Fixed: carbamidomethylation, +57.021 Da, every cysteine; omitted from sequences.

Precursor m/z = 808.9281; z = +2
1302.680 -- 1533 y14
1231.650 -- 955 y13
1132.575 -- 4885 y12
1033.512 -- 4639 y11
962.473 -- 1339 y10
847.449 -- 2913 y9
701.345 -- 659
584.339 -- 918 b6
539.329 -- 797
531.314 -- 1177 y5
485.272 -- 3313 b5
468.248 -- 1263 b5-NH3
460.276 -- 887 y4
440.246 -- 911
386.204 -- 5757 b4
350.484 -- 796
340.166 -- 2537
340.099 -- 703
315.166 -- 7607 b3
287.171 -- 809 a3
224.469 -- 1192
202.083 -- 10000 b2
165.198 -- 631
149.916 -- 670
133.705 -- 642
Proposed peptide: SNIAVVADGASTAELAK
Confidence in the match: 99%
Modifications: none
Precursor error: -0.0 ppm
Matched intensity: 83%
Backbone bonds with an ion: 9 of 16
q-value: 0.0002
Observed mass: 1615.842 Da

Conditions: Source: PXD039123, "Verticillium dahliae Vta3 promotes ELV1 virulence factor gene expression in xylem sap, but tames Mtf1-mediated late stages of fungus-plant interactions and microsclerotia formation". The sample comes from Verticillium dahliae JR2. For digestion, trypsin was used. Analysis was carried out on Q Exactive HF. Peaks come from MaxQuant's processed lists, in which most multiply charged fragments are given as 1+.